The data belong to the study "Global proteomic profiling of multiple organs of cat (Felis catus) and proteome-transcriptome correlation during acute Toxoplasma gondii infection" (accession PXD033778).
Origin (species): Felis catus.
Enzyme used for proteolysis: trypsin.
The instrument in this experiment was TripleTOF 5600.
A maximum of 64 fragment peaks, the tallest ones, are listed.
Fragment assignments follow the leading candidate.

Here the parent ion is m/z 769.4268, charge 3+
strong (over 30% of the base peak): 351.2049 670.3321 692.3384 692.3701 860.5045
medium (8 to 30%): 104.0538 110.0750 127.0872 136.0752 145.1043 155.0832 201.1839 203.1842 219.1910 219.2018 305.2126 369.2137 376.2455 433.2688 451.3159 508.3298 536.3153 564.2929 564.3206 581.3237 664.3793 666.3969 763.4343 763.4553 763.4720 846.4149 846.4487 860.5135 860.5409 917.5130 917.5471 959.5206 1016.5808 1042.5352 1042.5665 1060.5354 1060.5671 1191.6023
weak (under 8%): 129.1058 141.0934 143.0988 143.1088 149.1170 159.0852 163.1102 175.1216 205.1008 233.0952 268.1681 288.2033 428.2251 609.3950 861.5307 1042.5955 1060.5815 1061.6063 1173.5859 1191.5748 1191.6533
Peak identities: 104.05 is imm. M, 205.10 is internal-TM-CO, 233.10 is internal-TM, 305.21 is tag ion, 369.21 is internal-PGLT, 376.25 is b1, 433.27 is b2, 451.32 is y1, 508.33 is y2, 536.32 is a3, 564.32 is b3, 609.40 is y3, 666.40 is y4, 692.37 is b4, 763.43 is parent-H2O+++, 763.46 is y5, 846.45 is b6, 860.51 is y6, 917.55 is y7, 959.52 is b7, 1016.58 is y8, 1042.57 is b8-H2O, 1060.58 is b8, 1173.59 is b9-H2O, 1191.60 is b9
Top hit: [iTRAQ8plex]-AGMQPGLTMVVGPPGTGK[iTRAQ8plex]
Assignment confidence: 0.99
Mods: an iTRAQ 8-plex tag on the N-terminus and an iTRAQ 8-plex tag on K18
Elemental formula: C87[13C]14H172N26[15N]2O28S2
Precursor mass error: -7.0 ppm
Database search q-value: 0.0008
Taxon: Felis catus
Observed mass: 2305.259 Da
Order not fixed by the main ion series: P5-G6